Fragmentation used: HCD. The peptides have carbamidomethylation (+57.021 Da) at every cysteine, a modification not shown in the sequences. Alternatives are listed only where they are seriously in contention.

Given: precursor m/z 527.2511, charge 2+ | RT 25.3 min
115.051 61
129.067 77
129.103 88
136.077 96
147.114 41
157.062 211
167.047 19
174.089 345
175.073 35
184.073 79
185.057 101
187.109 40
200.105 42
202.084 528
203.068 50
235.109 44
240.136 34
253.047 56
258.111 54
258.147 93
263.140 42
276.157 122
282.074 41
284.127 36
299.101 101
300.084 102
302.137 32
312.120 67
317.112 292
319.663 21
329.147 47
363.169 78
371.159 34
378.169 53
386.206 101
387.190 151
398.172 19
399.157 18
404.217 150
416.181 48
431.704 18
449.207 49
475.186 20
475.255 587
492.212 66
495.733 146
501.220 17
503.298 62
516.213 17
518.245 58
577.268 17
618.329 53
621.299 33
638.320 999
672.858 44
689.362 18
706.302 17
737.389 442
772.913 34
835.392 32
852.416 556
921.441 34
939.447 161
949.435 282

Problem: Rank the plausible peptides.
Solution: NSDVYAQEK - 0.99

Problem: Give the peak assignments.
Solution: 129.103 [y1-H2O]; 136.077 [imm(Y)]; 147.114 [y1]; 174.089 [a2]; 175.073 [int(SD-CO)]; 184.073 [b2-H2O]; 185.057 [b2-NH3]; 200.105 [int(AQ)]; 202.084 [b2]; 203.068 [int(SD)]; 235.109 [int(YA)]; 258.111 [int(QE)]; 258.147 [y2-H2O]; 263.140 [int(VY)]; 276.157 [y2]; 284.127 [int(SDV-H2O)]; 299.101 [b3-H2O]; 300.084 [b3-NH3]; 302.137 [int(SDV)]; 317.112 [b3]; 319.663 [y5^2]; 329.147 [int(AQE)]; 363.169 [int(YAQ)]; 378.169 [int(DVY)]; 386.206 [y3-H2O]; 387.190 [y3-NH3]; 398.172 [b4-H2O]; 399.157 [b4-NH3]; 404.217 [y3]; 416.181 [b4]; 449.207 [int(DVYA)]; 475.255 [y4]; 492.212 [int(YAQE)]; 518.245 [parent-H2O^2]; 638.320 [y5]; 737.389 [y6]; 835.392 [y7-NH3]; 852.416 [y7]; 921.441 [y8-H2O]; 939.447 [y8]

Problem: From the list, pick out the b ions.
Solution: b2, b3 and b4.